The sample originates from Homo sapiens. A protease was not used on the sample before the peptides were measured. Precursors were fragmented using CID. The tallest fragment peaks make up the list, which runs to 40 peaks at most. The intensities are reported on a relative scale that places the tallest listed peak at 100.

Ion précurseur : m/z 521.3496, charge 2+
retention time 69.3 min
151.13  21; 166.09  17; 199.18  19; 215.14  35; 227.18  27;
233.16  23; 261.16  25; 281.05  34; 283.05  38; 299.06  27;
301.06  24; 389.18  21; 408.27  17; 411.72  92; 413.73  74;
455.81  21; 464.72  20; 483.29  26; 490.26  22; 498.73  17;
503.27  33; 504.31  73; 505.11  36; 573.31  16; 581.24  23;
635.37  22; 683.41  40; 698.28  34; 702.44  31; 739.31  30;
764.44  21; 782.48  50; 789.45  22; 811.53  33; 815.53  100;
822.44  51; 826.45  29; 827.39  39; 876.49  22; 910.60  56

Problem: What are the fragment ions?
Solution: y6 (702.44), y7 +I (815.53), y7++ (408.27), b2 +IL (227.18), b7 (811.53), b8 +V (910.60), b8++ (455.81), a2 (199.18)

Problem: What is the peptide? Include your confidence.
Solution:
1) ILIETKLVL, probability 95%

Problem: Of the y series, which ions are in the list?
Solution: y6 and y7.